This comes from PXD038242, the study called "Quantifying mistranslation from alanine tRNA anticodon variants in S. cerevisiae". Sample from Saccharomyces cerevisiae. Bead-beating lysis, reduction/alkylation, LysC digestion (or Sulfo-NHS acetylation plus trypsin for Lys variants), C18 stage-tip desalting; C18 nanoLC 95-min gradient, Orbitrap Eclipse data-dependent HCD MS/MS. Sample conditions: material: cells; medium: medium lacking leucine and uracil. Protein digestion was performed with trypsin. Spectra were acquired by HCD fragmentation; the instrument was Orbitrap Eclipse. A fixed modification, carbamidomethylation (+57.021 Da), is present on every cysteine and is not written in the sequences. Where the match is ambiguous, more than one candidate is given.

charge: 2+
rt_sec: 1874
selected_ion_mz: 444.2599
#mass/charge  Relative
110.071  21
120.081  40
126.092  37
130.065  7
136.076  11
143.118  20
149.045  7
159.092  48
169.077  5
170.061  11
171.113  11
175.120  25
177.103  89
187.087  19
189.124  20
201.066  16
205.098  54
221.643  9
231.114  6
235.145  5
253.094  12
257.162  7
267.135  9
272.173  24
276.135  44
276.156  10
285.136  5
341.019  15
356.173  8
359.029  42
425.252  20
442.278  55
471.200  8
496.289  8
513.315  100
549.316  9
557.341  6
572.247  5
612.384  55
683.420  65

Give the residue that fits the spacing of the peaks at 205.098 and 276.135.
It works out to 71.037, which fits alanine (A) (residue mass 71.037).

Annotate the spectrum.
m/z 120.081: immonium F
m/z 126.092: immonium K(ac)-NH3
m/z 143.118: immonium K(ac)
m/z 171.113: int(AV)
m/z 175.120: y(1)
m/z 177.103: a(2)
m/z 187.087: b(2)-H2O
m/z 205.098: b(2)
m/z 257.162: y(4) 2+
m/z 276.135: b(3)
m/z 425.252: y(3)-NH3
m/z 442.278: y(3)
m/z 496.289: y(4)-NH3
m/z 513.315: y(4)
m/z 612.384: y(5)
m/z 683.420: y(6)

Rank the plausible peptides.
GFAVAPK[Acetyl]R
Confidence: firm

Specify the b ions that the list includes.
b2 and b3.

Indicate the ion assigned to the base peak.
The ion at m/z 513.315 is y(4), corresponding to the last 4 residues (APKR), charge 1+.

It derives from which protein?
Coronin-like protein (CRN1, Q06440), residues 324 to 331.